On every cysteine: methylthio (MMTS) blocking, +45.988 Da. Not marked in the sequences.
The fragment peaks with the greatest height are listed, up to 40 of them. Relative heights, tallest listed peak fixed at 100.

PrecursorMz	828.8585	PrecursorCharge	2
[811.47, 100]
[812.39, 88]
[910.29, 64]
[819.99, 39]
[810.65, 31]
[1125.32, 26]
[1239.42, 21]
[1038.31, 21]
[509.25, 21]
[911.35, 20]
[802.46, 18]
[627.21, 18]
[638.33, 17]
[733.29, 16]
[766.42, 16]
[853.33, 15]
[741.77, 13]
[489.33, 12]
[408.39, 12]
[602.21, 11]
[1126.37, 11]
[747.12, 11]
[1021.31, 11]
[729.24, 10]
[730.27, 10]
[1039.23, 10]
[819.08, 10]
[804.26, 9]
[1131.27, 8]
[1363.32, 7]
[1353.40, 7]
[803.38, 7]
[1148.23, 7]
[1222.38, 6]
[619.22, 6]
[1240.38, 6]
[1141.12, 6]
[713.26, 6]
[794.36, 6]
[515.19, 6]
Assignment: SSNENSQGSQETNFK (prob. 99%)
Formula: C65H101N21O30
Calculated monoisotopic mass: 1655.7023 Da
Explained intensity: 53%
Source protein: Uncharacterized protein (BEMITA_LOCUS13194, A0A9P0CBN9)
Species: Bemisia tabaci
Residues the ladder does not order: N3-E4, T12-N13, F14-K15
Interpreted peaks:
[811.47, 100] <n/a>
[812.39, 88] <n/a>
[910.29, 64] <y8>
[819.99, 39] <precursor-H2O 2+>
[810.65, 31] <n/a>
[1125.32, 26] <y10>
[1239.42, 21] <y11>
[1038.31, 21] <y9>
[509.25, 21] <y4>
[911.35, 20] <y8 13C>
[802.46, 18] <n/a>
[627.21, 18] <n/a>
[638.33, 17] <y5>
[733.29, 16] <n/a>
[766.42, 16] <y6>
[853.33, 15] <y7>
[741.77, 13] <y13 2+>
[489.33, 12] <n/a>
[408.39, 12] <n/a>
[602.21, 11] <b6-NH3>
[1126.37, 11] <y10 13C>
[747.12, 11] <b7>
[1021.31, 11] <y9-NH3>
[729.24, 10] <b7-H2O>
[730.27, 10] <n/a>
[1039.23, 10] <y9 13C>
[819.08, 10] <n/a>
[804.26, 9] <b8>
[1131.27, 8] <b11-NH3>
[1363.32, 7] <b13>
[1353.40, 7] <n/a>
[803.38, 7] <n/a>
[1148.23, 7] <b11>
[1222.38, 6] <y11-NH3>
[619.22, 6] <b6>
[1240.38, 6] <y11 13C>
[1141.12, 6] <n/a>
[713.26, 6] <n/a>
[794.36, 6] <n/a>
[515.19, 6] <b5-NH3>

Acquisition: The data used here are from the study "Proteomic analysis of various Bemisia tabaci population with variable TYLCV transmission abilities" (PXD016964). The analysed material came from Bemisia tabaci. Experimental condition: material: whole adult insects; medium: cotton seedlings. Proteolysis was carried out with trypsin. Instrument used: LTQ Orbitrap Velos. Expect fragment mass errors of up to 0.5 m/z.